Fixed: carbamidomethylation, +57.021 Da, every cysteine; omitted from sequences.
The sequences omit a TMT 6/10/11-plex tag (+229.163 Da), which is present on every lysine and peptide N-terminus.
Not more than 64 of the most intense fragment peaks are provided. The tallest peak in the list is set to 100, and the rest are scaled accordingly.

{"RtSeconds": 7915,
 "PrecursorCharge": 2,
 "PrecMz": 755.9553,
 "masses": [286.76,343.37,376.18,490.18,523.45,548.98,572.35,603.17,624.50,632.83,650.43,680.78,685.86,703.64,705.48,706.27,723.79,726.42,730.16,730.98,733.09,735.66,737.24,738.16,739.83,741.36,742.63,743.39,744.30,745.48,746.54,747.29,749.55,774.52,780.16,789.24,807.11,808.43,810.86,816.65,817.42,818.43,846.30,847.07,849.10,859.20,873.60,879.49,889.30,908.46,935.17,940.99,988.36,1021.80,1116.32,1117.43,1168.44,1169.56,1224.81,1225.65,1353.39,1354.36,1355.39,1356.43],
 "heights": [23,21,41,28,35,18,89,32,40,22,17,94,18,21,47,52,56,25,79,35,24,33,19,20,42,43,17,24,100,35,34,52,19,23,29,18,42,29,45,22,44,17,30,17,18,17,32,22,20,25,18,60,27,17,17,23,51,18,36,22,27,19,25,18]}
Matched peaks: 376.18 y1 +K | 780.16 y4 +QEF | 908.46 y5 +Q | 1168.44 y7 +FI | 490.18 b2 +IF | 603.17 b3 +I | 859.20 b5 +QQ | 988.36 b6 +E | 1117.43 b7-H2O | 1169.56 y7 iso1
Best candidate: IFIQQEFK
Est. probability: 0.99
Close rivals: none close
Mods: only the fixed ones; Elemental formula: C67[13C]8H117N13[15N]2O17; Error: -0.0 ppm; Explained intensity: 14%; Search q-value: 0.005; Protein's organism: Mus musculus; Neutral mass: 1509.896 Da

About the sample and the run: Species listed for the study: Homo sapiens and Mus musculus. Recorded for this sample: material: hippocampus; tmt channels: Ubqln2 knockout and wild type littermates mixed; method: TMT10-plex SPS-MS3, Orbitrap Fusion; fraction: 7. Digest: trypsin. Peptides were fragmented with CID. Low-resolution MS/MS; allow 0.5 m/z on fragment masses.